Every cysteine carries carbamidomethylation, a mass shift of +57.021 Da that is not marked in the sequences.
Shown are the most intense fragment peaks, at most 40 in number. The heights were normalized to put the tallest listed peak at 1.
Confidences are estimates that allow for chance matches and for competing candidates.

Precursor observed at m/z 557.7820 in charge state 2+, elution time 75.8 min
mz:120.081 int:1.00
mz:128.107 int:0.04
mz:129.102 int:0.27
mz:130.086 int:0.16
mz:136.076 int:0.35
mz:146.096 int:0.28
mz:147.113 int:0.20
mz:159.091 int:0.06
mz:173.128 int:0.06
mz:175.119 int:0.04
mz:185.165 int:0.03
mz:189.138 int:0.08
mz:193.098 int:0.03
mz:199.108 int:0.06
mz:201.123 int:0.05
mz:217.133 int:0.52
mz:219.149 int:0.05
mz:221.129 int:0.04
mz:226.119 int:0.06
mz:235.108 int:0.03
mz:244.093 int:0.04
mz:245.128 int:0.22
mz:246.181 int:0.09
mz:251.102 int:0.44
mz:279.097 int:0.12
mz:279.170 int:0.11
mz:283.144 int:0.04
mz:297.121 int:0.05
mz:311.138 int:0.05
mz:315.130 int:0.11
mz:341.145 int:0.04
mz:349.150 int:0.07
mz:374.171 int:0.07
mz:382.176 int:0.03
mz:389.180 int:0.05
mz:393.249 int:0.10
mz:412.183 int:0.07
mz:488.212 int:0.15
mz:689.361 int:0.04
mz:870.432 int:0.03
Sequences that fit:
- [+26.0157]-FAENAYFVK, high
Share of listed intensity explained: 72%
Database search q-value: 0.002
Protein match: Tryptophanase (tnaA, Q73R41)
Taxon: Treponema denticola
Order not shown by the fragments: F1-A2, A5-Y6
Peaks accounted for: {"F immonium": 120.081, "y1-H2O": 129.102, "y1-NH3": 130.086, "Y immonium": 136.076, "a1": 146.096, "y1": 147.113, "a2": 217.133, "int. AY": 235.108, "int. EN": 244.093, "b2": 245.128, "y2": 246.181, "int. YF-CO": 283.144, "int. AEN-H2O": 297.121, "int. YF": 311.138, "int. AEN": 315.130, "int. NAY": 349.150, "b3": 374.171, "int. AYF": 382.176, "y3": 393.249, "b4": 488.212, "y7": 870.432}

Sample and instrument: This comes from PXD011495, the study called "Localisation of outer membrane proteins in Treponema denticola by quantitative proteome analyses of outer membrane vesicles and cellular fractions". The sample comes from Treponema denticola ATCC 35405. Proteolysis was carried out with trypsin. Instrument: Q Exactive.